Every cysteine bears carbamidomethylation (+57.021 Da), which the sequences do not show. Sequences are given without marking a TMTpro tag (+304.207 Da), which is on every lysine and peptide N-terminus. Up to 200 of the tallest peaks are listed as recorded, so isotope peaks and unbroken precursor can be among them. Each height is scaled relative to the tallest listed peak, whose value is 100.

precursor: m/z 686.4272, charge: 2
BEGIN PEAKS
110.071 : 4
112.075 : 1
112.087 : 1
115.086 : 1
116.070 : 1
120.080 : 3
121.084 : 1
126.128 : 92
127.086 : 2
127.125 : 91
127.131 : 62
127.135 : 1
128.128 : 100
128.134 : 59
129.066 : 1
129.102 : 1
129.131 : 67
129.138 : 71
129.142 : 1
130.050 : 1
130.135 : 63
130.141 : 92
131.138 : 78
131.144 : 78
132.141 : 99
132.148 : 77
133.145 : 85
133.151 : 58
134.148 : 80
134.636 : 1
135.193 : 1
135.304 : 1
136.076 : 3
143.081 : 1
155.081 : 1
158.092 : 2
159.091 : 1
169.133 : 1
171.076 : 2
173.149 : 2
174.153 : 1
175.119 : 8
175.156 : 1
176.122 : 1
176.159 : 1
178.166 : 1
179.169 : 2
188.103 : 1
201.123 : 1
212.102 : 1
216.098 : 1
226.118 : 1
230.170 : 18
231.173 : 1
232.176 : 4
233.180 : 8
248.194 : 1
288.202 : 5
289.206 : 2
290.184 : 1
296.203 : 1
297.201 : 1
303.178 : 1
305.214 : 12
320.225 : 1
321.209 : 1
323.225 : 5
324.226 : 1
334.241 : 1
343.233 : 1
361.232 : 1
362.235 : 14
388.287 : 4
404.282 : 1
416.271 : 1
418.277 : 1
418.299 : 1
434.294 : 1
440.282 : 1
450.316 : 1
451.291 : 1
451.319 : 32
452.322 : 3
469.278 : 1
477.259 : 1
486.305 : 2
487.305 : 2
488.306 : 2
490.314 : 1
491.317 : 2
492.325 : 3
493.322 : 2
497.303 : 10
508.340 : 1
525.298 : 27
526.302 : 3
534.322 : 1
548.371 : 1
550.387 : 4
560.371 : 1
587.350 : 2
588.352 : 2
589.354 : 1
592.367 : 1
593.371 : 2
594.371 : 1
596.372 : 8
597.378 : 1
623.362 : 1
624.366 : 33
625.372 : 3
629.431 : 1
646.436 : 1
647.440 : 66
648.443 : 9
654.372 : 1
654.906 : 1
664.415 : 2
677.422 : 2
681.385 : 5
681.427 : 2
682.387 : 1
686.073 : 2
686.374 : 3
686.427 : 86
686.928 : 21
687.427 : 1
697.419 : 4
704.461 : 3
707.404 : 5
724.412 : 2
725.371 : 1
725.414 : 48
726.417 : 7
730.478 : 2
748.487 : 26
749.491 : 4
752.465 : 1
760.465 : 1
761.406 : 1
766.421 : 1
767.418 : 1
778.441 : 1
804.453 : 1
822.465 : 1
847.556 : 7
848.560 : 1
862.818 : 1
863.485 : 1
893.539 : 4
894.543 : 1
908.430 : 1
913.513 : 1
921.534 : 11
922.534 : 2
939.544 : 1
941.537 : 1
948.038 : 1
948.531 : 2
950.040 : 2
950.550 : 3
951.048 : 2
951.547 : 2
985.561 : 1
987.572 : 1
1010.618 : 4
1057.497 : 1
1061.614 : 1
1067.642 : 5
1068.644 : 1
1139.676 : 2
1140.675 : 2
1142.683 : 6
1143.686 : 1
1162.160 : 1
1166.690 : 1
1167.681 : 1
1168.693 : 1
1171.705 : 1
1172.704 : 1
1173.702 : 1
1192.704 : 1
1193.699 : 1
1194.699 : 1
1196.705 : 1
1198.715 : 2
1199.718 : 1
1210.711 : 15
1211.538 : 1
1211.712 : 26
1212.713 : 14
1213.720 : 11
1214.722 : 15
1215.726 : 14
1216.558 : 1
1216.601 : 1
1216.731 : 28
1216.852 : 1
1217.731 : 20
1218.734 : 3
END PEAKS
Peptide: GYVTPVK - 0.99
Chemical formula: C52[13C]14H108N10[15N]4O16; Precursor mass error: -1.5 ppm; Backbone bonds with an ion: 6 of 6; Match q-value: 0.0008; Measured neutral mass: 1370.840 Da; Order not shown by the fragments: none
Labelled peaks: y1 451.319 | y2 550.387 | y3 647.440 | y4 748.487 | y5 847.556 | y6 1010.618 | b1 362.235 | b2 525.298 | b3 624.366 | b4 725.414 | b5 822.465 | b6 921.534 | y1-NH3 434.294 | y3-H2O 629.431 | y4-H2O 730.478 | b4-H2O 707.404 | b5-H2O 804.453 | a1 334.241 | a2 497.303 | a3 596.372 | a4 697.419 | a6 893.539 | prec-H2O^2+ 677.422 | prec^2+ 686.427 | int(VT) 201.123 | imm(Y) 136.076 | cleaved tag 305.214 | reporter 126.128 | reporter 127.125 | reporter 127.131 | reporter 127.135 | reporter 128.128 | reporter 128.134 | reporter 129.131 | reporter 129.138 | reporter 129.142 | reporter 130.135 | reporter 130.141 | reporter 131.138 | reporter 131.144 | reporter 132.141 | reporter 132.148 | reporter 133.145 | reporter 133.151 | reporter 134.148 | y1 isotope 452.322 | b2 isotope 526.302 | a3 isotope 597.378 | b3 isotope 625.372 | y3 isotope 648.443 | prec^2+ isotope 686.928 | prec^2+ 2nd isotope 687.427 | b4 isotope 726.417 | y4 isotope 749.491 | y5 isotope 848.560 | a6 isotope 894.543 | b6 isotope 922.534

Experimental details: Organism: Homo sapiens. The protein sample was treated with trypsin for digestion. Data were collected with HCD fragmentation on Orbitrap Exploris 480.